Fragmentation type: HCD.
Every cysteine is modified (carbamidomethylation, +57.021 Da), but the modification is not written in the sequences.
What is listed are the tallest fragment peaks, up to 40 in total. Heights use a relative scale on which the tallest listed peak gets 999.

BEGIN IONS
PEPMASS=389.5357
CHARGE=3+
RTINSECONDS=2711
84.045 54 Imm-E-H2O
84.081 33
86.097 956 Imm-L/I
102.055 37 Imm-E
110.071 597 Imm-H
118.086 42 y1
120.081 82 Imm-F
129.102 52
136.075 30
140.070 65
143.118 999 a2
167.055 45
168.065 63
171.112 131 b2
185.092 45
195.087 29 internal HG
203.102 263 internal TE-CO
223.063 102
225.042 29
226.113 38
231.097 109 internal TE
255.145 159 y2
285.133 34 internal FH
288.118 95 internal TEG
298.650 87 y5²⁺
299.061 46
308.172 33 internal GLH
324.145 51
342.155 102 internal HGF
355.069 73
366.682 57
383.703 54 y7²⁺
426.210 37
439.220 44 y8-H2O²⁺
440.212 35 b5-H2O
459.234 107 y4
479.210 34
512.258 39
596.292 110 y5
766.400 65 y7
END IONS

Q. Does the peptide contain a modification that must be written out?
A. No, none.

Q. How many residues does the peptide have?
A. 11 residues long.

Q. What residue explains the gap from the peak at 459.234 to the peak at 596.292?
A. Measured gap 137.058 versus residue mass 137.059: a match to histidine (H).

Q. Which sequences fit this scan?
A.
1) GLTEGLHGFHV - 0.99

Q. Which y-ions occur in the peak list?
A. y1, y2, y4, y5 and y7.

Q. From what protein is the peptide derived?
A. Superoxide dismutase [Cu-Zn] (SOD1, P00441), residues 38 to 48.